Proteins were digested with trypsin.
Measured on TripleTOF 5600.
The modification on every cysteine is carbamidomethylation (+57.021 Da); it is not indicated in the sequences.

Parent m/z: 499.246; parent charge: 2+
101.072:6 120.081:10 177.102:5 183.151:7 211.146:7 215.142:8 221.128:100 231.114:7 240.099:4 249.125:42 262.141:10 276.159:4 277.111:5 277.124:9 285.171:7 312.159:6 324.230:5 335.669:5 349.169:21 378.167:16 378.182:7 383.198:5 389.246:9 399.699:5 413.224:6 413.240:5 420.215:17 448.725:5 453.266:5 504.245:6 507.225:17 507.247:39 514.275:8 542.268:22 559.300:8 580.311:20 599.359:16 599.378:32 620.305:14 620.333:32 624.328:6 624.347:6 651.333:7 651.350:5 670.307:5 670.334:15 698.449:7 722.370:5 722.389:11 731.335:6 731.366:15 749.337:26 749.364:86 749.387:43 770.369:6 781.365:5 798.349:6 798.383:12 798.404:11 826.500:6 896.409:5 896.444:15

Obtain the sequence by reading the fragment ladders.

Converting the precursor at m/z 499.246 (2+) to neutral mass gives 996.477 Da.

Beginning at water plus a proton (19.018), read the y ions from the C-terminus:
y2 262.141: +243.123 = a gap that fits D + K, or R + S (order open)
y3 349.169: +87.028 = S
y4 420.215: +71.046 = A
y5 507.247: +87.032 = S
y6 620.333: +113.086 = L/I
y7 749.364: +129.031 = E
y8 896.444: +147.080 = F
The last y ion falls 101.04 short of MH+, which corresponds to T

b series (read from the N-terminus; start 1.007, a proton):
b2 249.125: +248.118 = a gap that fits F + T (order open)
b3 378.167: +129.042 = E

Reading, N- to C-terminus: TFELSAS<gap 243.123> (unresolved stretches are given as masses). Any L could be I.

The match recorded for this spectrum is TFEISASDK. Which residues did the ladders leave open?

The gap of 243.123 is DK, calculated 243.122.
Peptide mass: 996.476 Da (calculated).

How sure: almost certain
Assignments: 120.081 (imm. F), 221.128 (a2), 231.114 (b2-H2O), 249.125 (b2), 262.141 (y2), 349.169 (y3), 378.167 (b3), 420.215 (y4), 448.725 (y8++), 507.247 (y5), 620.333 (y6), 731.366 (y7-H2O), 749.364 (y7), 896.444 (y8)